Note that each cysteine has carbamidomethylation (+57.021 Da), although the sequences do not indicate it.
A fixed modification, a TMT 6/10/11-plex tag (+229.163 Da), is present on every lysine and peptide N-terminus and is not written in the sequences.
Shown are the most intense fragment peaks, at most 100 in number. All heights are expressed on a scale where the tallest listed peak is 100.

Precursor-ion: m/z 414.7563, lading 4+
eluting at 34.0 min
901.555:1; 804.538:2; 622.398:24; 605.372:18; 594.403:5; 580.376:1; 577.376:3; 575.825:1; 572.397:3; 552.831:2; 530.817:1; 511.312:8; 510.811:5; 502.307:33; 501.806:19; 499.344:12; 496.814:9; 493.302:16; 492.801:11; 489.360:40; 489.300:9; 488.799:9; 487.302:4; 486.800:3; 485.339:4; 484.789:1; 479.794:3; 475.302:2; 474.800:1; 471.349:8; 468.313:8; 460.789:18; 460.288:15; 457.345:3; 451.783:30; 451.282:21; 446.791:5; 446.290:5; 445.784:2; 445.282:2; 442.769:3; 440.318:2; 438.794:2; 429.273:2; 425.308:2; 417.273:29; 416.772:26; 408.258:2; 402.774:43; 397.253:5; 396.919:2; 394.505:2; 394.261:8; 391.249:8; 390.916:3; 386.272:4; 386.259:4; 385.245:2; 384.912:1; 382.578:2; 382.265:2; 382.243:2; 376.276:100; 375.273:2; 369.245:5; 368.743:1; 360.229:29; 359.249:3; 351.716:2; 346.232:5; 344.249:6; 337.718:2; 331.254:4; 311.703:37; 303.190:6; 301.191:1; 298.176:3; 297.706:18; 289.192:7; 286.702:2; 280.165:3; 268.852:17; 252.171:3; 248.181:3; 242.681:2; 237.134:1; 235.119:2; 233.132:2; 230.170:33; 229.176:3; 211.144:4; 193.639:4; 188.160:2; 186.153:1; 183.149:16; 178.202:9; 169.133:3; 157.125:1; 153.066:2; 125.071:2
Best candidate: RVHPISTM[Oxidation]IK
How sure: 0.99
Other possibilities: none
Modifications: oxidation on M8
Precursor error: +0.2 ppm
Matched intensity: 52%
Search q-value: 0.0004
Source protein: L-lactate dehydrogenase A chain (Ldha, P06151)
Species: Mus musculus
Precursor neutral mass: 1654.996 Da
Residues the ladder does not order: none
Fragment ions: 183.149 = internal PI-CO, 193.639 = b1(2+), 211.144 = internal PI, 230.170 = whole tag, 235.119 = internal HP, 237.134 = internal VH, 280.165 = internal PIS-H2O, 298.176 = internal PIS, 303.190 = b3-NH3(2+), 311.703 = b3(2+), 351.716 = b4-NH3(2+), 359.249 = y1-NH3, 360.229 = b4(2+), 376.276 = y1, 386.272 = b1, 408.258 = b5-NH3(2+), 416.772 = b5(2+), 451.282 = b6-H2O(2+), 457.345 = a2, 460.288 = b6(2+), 468.313 = b2-NH3, 471.349 = y2-H2O, 485.339 = b2, 489.360 = y2, 501.806 = b7-H2O(2+), 510.811 = b7(2+), 572.397 = y3-CH4SO, 594.403 = a3, 605.372 = b3-NH3, 622.398 = b3, 901.555 = b6-H2O

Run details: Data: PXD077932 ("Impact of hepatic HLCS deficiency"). The sample was taken from Mus musculus. The sample: run type: fraction series; material: liver; genotype: Hlcs floxed; time: 24 h fasted; tmt mix: eGFP-injected control and iCre-injected Hlcs liver knockout; fraction: 9. For digestion, trypsin was used. Spectra from Orbitrap Fusion Lumos, fragmentation method HCD.